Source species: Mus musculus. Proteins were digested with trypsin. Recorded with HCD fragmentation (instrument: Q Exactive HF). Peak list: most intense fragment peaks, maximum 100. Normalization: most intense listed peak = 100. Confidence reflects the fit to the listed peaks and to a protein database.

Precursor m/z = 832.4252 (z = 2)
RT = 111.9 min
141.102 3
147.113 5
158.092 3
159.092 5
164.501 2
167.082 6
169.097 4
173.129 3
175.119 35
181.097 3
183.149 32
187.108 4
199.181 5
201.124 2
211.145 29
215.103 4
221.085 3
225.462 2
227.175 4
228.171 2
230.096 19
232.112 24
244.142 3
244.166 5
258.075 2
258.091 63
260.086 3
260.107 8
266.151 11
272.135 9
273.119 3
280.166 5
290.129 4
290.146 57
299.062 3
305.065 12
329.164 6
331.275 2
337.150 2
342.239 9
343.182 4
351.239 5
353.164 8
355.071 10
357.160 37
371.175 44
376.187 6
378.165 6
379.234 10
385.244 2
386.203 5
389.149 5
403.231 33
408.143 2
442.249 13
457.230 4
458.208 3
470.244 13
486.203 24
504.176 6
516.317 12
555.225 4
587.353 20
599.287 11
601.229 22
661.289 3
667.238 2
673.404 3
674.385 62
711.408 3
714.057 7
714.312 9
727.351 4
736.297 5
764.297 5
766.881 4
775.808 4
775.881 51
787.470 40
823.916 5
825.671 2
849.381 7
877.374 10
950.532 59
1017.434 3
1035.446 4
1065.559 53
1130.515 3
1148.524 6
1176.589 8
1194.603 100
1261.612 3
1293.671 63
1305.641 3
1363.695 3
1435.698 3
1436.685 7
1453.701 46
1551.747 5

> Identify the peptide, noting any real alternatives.
LPC[+57.0215]VEDYLSAILN[+0.9840]R
Conf.: 0.99
Other candidates: n/a

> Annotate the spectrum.
158.092 y1-NH3, 173.129 int(LS-CO), 175.119 y1, 183.149 a2, 199.181 int(IL-CO), 201.124 int(LS), 211.145 b2, 227.175 int(IL), 230.096 int(PC[+57.0215]-CO), 232.112 int(C[+57.0215]V-CO), 258.091 int(PC[+57.0215]), 260.107 int(C[+57.0215]V), 272.135 y2-H2O, 273.119 y2-NH3, 290.146 y2, 343.182 a3, 353.164 b3-H2O, 357.160 int(PC[+57.0215]V), 371.175 b3, 385.244 int(LSAI), 386.203 y3-NH3, 389.149 int(C[+57.0215]VE), 403.231 y3, 408.143 int(EDY), 442.249 a4, 470.244 b4, 486.203 int(PC[+57.0215]VE), 504.176 int(C[+57.0215]VED), 516.317 y4, 587.353 y5, 599.287 b5, 601.229 int(PC[+57.0215]VED), 674.385 y6, 714.312 b6, 727.351 y12++, 764.297 int(PC[+57.0215]VEDY), 766.881 y13-H2O++, 775.881 y13++, 787.470 y7, 823.916 precursor-NH3++, 849.381 a7, 877.374 b7, 950.532 y8, 1065.559 y9, 1130.515 b10-H2O, 1148.524 b10, 1176.589 y10-H2O, 1194.603 y10, 1261.612 b11, 1293.671 y11, 1435.698 y12-H2O, 1436.685 y12-NH3, 1453.701 y12

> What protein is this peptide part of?
Albumin (Alb, P07724), residues 470 to 483.

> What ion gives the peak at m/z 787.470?
Peak m/z 787.470 -> y7: the last 7 residues (LSAILNR), charge 1+.

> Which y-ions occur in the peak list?
y1, y2, y3, y4, y5, y6, y7, y8, y9, y10, y11, y12 and y13.